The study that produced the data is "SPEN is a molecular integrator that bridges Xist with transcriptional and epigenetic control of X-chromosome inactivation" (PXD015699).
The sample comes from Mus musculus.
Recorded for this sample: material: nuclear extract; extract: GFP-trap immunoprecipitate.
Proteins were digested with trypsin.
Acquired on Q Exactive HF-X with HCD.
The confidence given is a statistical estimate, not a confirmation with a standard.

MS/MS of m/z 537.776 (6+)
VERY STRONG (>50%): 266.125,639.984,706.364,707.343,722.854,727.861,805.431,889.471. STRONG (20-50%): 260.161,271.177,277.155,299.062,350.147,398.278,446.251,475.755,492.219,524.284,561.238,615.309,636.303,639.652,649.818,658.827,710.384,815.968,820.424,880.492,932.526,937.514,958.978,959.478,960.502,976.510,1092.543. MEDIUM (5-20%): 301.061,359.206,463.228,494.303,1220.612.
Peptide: HQPESESLVGKIPDHLPHQSASHSVTTFR - probable
Modifications: none
Calculated monoisotopic mass: 3220.6014 Da
Order taken from the database: H1-Q2, P3-E4, S5-I12, P13-L16, P17-H18, S20-H23, S24-V25, T26-R29
Interpreted peaks:
- 524.284: y_4
- 710.384: y_6
- 1092.543: y_10
- 1220.612: y_11
- 727.861: y_13++
- 958.978: y_17++
- 639.652: y_17+++
- 266.125: b_2
- 492.219: b_4
- 561.238: b_5-H2O
- 350.147: int. PDH
- 398.278: int. LVGK
- 463.228: int. IPDH
- 639.984: y_17+++ iso1
- 959.478: y_17++ iso1
Likely also present: VGVLAASMEAK, 2+, precursor 538.29. Ions: y_6 636.303, y_7 707.343, y_8 820.424, y_10 976.510